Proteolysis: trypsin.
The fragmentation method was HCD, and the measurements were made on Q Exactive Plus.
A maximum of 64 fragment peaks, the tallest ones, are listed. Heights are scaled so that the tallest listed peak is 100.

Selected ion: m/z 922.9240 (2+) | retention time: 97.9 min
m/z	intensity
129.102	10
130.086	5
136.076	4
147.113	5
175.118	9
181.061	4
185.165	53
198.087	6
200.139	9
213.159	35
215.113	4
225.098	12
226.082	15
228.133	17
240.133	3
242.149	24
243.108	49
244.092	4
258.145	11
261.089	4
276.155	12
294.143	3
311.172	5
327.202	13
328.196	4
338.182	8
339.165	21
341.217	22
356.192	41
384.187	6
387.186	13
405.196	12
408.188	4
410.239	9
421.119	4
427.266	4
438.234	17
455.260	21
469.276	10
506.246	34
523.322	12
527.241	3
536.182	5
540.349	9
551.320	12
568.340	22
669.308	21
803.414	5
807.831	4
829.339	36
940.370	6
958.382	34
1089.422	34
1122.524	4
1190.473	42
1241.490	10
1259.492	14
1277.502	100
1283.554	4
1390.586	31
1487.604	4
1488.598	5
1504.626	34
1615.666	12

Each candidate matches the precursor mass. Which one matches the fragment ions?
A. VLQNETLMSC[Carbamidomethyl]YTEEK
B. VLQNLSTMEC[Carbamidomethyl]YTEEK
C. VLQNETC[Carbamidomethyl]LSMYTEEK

Candidate B. b and y ions that find a matching peak: 11 for A, 16 for B and 10 for C.

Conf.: 99%
Fragment ions: y10+ 1277.502; a2+ 185.165; int. QN 243.108; y9+ 1190.473; int. LQN 356.192; y6+ 829.339; b2+ 213.159; y4+ 506.246; y12+ 1504.626; y7+ 958.382; y8+ 1089.422; y11+ 1390.586; int. LQ 242.149; b3+ 341.217; b5+ 568.340; y5+ 669.308; b4+ 455.260; b4-NH3+ 438.234; int. NL 228.133; y10-H2O+ 1259.492; y3-H2O+ 387.186; y2+ 276.155; b5-NH3+ 551.320; y3+ 405.196; y13-NH3+ 1615.666; y2-H2O+ 258.145; y1-H2O+ 129.102; int. LQNL 469.276; int. NL-CO 200.139; a5+ 540.349; y7-H2O+ 940.370; y1+ 147.113; y1-NH3+ 130.086; y12-NH3+ 13C 1488.598; y12-NH3+ 1487.604; immonium Y 136.076; int. QN-CO 215.113; int. ME 261.089; int. MEC[Carbamidomethyl] 421.119; a4+ 427.266